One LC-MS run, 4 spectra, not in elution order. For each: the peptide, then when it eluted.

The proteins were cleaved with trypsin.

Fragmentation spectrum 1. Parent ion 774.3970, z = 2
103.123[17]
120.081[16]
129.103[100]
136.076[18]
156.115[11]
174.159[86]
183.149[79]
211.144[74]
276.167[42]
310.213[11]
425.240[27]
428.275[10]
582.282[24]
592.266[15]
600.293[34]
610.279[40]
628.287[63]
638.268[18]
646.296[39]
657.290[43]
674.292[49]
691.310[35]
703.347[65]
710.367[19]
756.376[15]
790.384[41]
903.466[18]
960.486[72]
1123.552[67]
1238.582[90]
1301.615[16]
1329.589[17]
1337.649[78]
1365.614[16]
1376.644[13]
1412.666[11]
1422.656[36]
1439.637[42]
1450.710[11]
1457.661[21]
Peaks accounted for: y10 1238.582; a2 183.149; y11 1337.649; b2 211.144; y8 960.486; y9 1123.552; y5-NH3 674.292; y2 276.167; y6 790.384; y5 691.310; b4 425.240; y7 903.466; imm(Y) 136.076; b3 310.213
Candidate: PLVDYGIVWNDTR
Reliability: confident
tR = 51.9 min

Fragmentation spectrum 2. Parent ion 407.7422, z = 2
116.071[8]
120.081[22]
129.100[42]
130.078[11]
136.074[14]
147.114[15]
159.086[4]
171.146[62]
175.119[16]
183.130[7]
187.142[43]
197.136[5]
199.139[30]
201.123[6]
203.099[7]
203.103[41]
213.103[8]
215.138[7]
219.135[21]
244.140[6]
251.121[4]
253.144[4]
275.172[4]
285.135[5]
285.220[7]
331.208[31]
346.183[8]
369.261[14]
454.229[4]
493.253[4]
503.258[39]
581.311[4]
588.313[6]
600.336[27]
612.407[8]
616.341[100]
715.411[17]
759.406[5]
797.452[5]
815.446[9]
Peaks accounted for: y6 616.341; a2 171.146; y5 503.258; y3 331.208; y7 715.411; y1 175.119
Candidate: VVIGDGVR
Reliability: confident
tR = 8.3 min

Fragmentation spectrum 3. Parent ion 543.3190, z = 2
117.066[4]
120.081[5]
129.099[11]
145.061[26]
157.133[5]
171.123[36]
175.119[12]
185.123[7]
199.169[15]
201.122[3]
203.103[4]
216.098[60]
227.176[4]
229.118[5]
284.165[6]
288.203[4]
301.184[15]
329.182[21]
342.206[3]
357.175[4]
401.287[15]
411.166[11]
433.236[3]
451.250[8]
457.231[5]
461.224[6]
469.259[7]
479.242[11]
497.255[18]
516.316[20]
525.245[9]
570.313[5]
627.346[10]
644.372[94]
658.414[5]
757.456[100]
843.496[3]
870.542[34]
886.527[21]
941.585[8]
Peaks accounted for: y6 757.456; y5 644.372; b3 216.098; y7 870.542; b2 145.061; b4 329.182; y4 516.316; y3 401.287; y1 175.119; y5-NH3 627.346; y8 941.585; int. DL 229.118; y2 288.203; int. LI 227.176; int. IQD 357.175; a2 117.066; int. DL-CO 201.122
Candidate: SGALIQDLLR
Reliability: confident
tR = 52.8 min

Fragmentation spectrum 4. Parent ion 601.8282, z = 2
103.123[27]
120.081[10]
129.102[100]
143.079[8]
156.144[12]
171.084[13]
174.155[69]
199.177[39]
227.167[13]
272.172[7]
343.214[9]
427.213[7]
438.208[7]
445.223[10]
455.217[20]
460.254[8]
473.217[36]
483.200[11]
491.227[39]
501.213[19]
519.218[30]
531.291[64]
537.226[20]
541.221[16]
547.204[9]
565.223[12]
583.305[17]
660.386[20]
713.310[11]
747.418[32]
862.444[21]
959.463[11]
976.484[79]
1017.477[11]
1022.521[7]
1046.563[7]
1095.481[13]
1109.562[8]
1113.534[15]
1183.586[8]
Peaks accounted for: y9 976.484; y7 747.418; y8 862.444; y6 660.386; y9-NH3 959.463; imm(F) 120.081; y3 343.214; y2 272.172
Candidate: LLNN[+0.9840]SGFIAPR
Reliability: confident
tR = 35.7 min